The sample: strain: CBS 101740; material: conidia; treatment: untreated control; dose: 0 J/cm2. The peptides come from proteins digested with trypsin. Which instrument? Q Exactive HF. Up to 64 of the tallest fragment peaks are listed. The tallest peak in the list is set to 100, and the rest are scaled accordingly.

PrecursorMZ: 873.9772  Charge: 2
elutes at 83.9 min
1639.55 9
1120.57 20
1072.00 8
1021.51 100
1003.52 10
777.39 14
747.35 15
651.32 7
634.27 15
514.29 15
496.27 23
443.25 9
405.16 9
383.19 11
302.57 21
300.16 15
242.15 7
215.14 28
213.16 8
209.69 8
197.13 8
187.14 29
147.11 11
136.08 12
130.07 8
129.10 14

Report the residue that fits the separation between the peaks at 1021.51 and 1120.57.
Peak-to-peak difference 99.06; matches valine (V), residue mass 99.07.

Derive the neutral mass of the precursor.
Neutral mass = 2 × (m/z − 1.00728) = 1745.940 Da.

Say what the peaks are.
147.11 y1, 777.39 y6, 1021.51 y8, 1120.57 y9, 215.14 b2, 443.25 b4, 514.29 b5, 129.10 y1-H2O, 1003.52 y8-H2O, 197.13 b2-H2O, 496.27 b5-H2O, 187.14 a2, 213.16 int LV, 300.16 int LDA, 405.16 int PFC(cam), 634.27 int PFC(cam)TQ, 747.35 int PFC(cam)TQL

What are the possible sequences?
TLLDALVPFC(cam)TQLQK (confidence 99%)

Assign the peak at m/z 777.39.
Identity of m/z 777.39: y6 - the last 6 residues (CTQLQK), charge 1+.